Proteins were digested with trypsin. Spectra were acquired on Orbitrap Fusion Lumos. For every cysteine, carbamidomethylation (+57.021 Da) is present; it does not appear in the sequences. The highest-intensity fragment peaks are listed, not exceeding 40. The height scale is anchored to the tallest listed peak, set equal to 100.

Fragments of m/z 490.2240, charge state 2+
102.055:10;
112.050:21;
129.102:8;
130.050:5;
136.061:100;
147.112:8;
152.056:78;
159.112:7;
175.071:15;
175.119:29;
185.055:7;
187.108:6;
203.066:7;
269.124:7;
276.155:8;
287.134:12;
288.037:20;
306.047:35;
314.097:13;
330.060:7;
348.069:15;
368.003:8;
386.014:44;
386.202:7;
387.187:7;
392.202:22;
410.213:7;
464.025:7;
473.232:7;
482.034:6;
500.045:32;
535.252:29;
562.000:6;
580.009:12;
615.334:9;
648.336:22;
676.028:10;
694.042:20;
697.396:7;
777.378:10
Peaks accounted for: 102.06 = immonium E, 129.10 = y1-H2O, 147.11 = y1, 175.07 = a2, 185.06 = b2-H2O, 203.07 = b2, 276.16 = y2, 314.10 = b3-H2O, 386.20 = y3-H2O, 387.19 = y3-NH3, 535.25 = y4, 648.34 = y5, 777.38 = y6
Match: DSEIMQEK
Assignment confidence: almost certain, 99%
Runners-up: n/a
Mods: none; Formula: C39H66N10O17S; Calculated mass: 978.4328 Da; Precursor mass error: +0.6 ppm; Explained intensity: 22%; Backbone bonds with an ion: 5 of 7; Precursor neutral mass: 978.433 Da